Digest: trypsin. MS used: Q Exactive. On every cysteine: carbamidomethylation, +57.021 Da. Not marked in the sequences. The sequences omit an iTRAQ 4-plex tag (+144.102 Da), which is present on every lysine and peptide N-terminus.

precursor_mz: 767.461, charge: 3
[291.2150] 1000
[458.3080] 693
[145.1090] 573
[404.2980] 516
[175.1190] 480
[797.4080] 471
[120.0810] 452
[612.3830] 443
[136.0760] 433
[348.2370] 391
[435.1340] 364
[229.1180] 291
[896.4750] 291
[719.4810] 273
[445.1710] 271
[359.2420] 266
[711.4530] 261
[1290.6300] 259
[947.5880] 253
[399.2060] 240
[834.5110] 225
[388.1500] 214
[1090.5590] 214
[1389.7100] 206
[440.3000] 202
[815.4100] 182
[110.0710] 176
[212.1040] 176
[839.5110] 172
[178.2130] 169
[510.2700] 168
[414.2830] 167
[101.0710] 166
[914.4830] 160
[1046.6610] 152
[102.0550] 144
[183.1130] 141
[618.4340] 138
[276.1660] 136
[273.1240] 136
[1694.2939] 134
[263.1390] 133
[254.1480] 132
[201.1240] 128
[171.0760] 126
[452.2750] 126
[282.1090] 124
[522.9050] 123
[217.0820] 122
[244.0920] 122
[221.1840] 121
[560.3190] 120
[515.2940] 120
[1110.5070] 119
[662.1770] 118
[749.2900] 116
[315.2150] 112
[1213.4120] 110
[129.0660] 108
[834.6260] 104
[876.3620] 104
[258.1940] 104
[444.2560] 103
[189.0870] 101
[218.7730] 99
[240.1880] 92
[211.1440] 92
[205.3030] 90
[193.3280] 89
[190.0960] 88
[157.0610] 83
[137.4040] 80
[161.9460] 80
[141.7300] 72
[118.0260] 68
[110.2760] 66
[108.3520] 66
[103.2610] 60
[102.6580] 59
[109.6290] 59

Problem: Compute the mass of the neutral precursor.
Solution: 2299.361 Da, found by subtracting 1.00728 from the m/z and multiplying the difference by 3.

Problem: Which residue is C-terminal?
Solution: K (lysine).

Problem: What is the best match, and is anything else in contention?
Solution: ITVPGVQQTSVVLDTTILK (almost certain, 99%)

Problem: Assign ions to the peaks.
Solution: 101.07: imm(Q), 145.11: intact tag, 254.15: int. VPG, 258.19: b_1, 291.22: y_1, 359.24: b_2, 404.30: y_2, 440.30: b_3-H2O, 458.31: b_3, 510.27: int. PGVQQ, 612.38: b_5, 618.43: y_4, 711.45: b_6, 719.48: y_5, 834.51: y_6, 839.51: b_7, 947.59: y_7, 1046.66: y_8

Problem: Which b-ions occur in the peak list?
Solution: b1, b2, b3, b5, b6 and b7.

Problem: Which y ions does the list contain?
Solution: y1, y2, y4, y5, y6, y7 and y8.

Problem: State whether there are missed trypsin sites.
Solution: No missed cleavages.